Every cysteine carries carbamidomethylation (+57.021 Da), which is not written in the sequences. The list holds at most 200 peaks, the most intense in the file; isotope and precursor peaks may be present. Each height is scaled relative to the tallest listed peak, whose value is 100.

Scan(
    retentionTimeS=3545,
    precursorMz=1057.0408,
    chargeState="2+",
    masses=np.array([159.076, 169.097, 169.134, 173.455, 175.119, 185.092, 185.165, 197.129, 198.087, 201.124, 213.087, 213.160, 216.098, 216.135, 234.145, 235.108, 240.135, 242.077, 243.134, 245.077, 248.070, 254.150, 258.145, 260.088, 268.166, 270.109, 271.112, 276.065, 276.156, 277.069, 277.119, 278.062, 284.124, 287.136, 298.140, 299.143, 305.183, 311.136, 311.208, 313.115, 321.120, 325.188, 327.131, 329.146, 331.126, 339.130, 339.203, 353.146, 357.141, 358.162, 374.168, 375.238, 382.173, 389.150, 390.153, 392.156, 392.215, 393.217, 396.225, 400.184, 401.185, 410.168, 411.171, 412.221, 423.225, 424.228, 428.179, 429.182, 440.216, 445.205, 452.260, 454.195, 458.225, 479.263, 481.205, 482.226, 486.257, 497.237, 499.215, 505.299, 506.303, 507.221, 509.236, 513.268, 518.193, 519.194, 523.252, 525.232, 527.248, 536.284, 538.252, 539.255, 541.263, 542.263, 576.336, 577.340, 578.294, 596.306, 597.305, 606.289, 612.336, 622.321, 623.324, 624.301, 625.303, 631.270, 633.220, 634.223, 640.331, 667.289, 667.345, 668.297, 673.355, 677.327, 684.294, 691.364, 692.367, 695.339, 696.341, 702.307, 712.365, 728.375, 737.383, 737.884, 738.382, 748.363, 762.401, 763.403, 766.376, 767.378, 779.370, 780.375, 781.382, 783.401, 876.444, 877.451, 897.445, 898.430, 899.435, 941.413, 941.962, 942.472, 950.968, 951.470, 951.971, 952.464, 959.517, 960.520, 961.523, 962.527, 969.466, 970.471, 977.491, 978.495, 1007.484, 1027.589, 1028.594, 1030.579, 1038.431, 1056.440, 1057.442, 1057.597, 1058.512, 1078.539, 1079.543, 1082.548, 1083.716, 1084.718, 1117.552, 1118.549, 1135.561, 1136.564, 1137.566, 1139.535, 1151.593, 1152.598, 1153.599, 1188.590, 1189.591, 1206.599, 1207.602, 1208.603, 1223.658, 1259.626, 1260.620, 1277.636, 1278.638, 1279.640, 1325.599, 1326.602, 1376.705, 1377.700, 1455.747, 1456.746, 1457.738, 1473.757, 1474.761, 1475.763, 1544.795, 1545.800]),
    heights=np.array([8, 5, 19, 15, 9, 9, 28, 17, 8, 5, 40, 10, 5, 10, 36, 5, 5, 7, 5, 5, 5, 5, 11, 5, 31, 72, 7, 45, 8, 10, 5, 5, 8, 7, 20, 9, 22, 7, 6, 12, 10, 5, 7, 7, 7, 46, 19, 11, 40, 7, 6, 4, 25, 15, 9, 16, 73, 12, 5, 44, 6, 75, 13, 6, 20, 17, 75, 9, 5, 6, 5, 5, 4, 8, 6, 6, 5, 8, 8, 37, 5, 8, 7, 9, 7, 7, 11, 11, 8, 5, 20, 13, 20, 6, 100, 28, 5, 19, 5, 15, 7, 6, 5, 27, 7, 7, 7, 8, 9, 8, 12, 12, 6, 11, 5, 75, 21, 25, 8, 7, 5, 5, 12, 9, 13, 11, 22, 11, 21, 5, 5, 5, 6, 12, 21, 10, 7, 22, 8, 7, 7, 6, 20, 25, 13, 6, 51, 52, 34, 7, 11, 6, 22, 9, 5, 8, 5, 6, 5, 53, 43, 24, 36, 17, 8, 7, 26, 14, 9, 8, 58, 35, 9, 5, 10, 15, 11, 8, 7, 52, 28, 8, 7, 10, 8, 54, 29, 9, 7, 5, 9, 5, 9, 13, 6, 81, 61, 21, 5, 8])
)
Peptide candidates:
1) IVPDGSAPVAAGTTNAN(deam)AISASK	confident, 99%
Modifications: deamidation on N17
Molecular formula: C89H149N25O34
Theoretical neutral mass: 2112.0699 Da
Share of listed intensity explained: 56%
Bonds covered: 17 of 22
Source protein: Ion-translocating oxidoreductase complex subunit B (rnfB, D5RF75)
Protein positions: 176-198
Taxon: Fusobacterium nucleatum
Neutral mass: 2112.067 Da
Residues whose order the peaks leave open: I1-V2, P3-S6, S22-K23
Peak labels: 159.076 is SA internal, 169.097 is AP internal, 169.134 is VP-CO internal, 185.092 is PD-CO internal, 185.165 is a2+, 197.129 is VP internal, 198.087 is TN-H2O internal, 201.124 is IS internal, 213.087 is PD internal, 213.160 is b2+, 216.098 is TN internal, 216.135 is y2-H2O+, 234.145 is y2+, 242.077 is DGS-H2O internal, 260.088 is DGS internal, 268.166 is APV internal, 270.109 is PDG internal, 271.112 is PDG internal isotope, 287.136 is TNA internal, 305.183 is y3+, 331.126 is DGSA internal, 339.203 is APVA internal, 357.141 is PDGS internal, 374.168 is GTTN internal, 392.215 is y4+, 393.217 is y4+ isotope, 396.225 is PVAAG internal, 428.179 is PDGSA internal, 429.182 is PDGSA internal isotope, 505.299 is y5+, 506.303 is y5+ isotope, 525.232 is PDGSAP internal, 576.336 is y6+, 577.340 is y6+ isotope, 612.336 is a7+, 622.321 is b7-H2O+, 623.324 is b7-H2O+ isotope, 640.331 is b7+, 673.355 is y7-H2O+, 691.364 is y7+, 692.367 is y7+ isotope, 728.375 is y16-H2O++, 737.383 is b8+, 762.401 is y8+, 763.403 is y8+ isotope, 876.444 is y9+, 877.451 is y9+ isotope, 941.962 is y21-H2O++, 942.472 is y21-H2O++ isotope, 950.968 is y21++, 951.470 is y21++ isotope, 951.971 is y21++ 2nd isotope, 952.464 is y21++ 3rd isotope, 960.520 is b11-H2O+, 961.523 is b11-H2O+ isotope, 962.527 is b11-H2O+ 2nd isotope, 977.491 is y10+, 978.495 is y10+ isotope, 1078.539 is y11+, 1079.543 is y11+ isotope, 1117.552 is y12-H2O+, 1118.549 is y12-H2O+ isotope, 1135.561 is y12+, 1136.564 is y12+ isotope, 1137.566 is y12+ 2nd isotope, 1188.590 is y13-H2O+, 1189.591 is y13-H2O+ isotope, 1206.599 is y13+, 1207.602 is y13+ isotope, 1208.603 is y13+ 2nd isotope, 1259.626 is y14-H2O+, 1260.620 is y14-H2O+ isotope, 1277.636 is y14+, 1278.638 is y14+ isotope, 1279.640 is y14+ 2nd isotope, 1376.705 is y15+, 1377.700 is y15+ isotope, 1455.747 is y16-H2O+, 1456.746 is y16-H2O+ isotope, 1457.738 is y16-H2O+ 2nd isotope, 1473.757 is y16+, 1474.761 is y16+ isotope, 1475.763 is y16+ 2nd isotope, 1544.795 is y17+, 1545.800 is y17+ isotope

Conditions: The material is from Fusobacterium nucleatum subsp. nucleatum ATCC 23726. The digesting enzyme was trypsin. Fragment spectra were generated by HCD and measured on Orbitrap Fusion.